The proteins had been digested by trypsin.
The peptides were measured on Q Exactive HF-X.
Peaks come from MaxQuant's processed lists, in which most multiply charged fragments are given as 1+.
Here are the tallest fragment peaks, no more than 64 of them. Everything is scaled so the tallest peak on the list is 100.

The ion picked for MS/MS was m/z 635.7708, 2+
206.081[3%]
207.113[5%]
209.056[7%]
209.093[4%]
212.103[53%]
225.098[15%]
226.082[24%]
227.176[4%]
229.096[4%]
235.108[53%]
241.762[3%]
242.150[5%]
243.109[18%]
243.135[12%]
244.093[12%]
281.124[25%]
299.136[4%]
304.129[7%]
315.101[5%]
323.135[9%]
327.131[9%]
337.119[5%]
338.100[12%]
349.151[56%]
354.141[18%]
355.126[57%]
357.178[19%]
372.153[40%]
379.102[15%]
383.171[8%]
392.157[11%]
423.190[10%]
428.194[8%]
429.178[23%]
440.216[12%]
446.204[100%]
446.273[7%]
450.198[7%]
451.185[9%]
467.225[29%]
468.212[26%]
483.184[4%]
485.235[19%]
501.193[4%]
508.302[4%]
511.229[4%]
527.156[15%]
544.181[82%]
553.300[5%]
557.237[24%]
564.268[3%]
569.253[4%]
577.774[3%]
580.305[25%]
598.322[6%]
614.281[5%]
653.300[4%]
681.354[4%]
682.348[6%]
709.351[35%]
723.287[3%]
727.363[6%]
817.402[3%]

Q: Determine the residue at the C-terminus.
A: That is phenylalanine (F).

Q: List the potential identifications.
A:
#1 QNELLEPNS(+79.97)F [99%]

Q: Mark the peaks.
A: PN internal at 212.103, b2-H2O at 225.098, b2-NH3 at 226.082, LL internal at 227.176, y2-H3PO4 at 235.108, b2 at 243.109, EL internal at 243.135, NE internal at 244.093, y3-H3PO4 at 349.151, b3-H2O at 354.141, b3-NH3 at 355.126, NEL internal at 357.178, b3 at 372.153, PNS(+79.97) internal at 379.102, y4-H3PO4 at 446.204, b4-H2O at 467.225, b4-NH3 at 468.212, b4 at 485.235, y4-NH3 at 527.156, y4 at 544.181, b5-H2O at 580.305, b5 at 598.322, b6-H2O at 709.351, b6 at 727.363

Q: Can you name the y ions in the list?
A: y4.

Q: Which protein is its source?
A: ETS-related transcription factor Elf-1 (ELF1, P32519), residues 610 to 619.

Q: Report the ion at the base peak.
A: It is y4-H3PO4 at m/z 446.204: the last 4 residues (PNSF), charge 1+ after loss of phosphoric acid.